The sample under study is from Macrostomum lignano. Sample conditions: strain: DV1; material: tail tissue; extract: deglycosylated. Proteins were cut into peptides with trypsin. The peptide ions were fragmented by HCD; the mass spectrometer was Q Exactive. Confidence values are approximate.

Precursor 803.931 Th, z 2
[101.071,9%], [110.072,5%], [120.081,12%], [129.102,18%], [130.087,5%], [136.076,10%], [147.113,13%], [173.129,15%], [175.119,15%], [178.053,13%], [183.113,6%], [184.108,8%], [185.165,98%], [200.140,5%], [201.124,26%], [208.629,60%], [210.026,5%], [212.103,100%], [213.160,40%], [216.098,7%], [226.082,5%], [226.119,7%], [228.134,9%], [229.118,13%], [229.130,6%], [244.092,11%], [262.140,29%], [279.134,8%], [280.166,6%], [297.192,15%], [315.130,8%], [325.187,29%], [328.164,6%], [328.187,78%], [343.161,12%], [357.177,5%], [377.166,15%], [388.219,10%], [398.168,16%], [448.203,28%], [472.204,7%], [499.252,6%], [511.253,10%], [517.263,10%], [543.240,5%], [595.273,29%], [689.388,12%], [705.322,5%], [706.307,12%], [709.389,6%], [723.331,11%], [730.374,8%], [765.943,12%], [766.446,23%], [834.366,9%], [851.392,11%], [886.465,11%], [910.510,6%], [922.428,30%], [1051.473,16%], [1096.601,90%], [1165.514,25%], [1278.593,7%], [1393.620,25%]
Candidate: DAPNIPLGVNVEGPSK (very likely, 90%)
Modified residues: none
Theoretical neutral mass: 1605.8362 Da
Matched intensity: 17%
Labelled peaks:
147.113: y1+ +K
388.219: y4+ +GPS
517.263: y5+ +E
730.374: y7+ +NV
886.465: y9+ +GV
1096.601: y11+ +PL
398.168: b4+
511.253: b5+ +I
129.102: y1-H2O+
130.087: y1-NH3+
499.252: y5-H2O+
Another precursor seems to contribute: LVDLNEAQQFADDK [z=2] - b2+ 213.160, y2+ 262.140, b3+ 328.187, y3+ 377.166, y4+ 448.203, y5+ 595.273, y6+ 723.331, y7+ 851.392, y8+ 922.428, y9+ 1051.473, y10+ 1165.514, y11+ 1278.593, y12+ 1393.620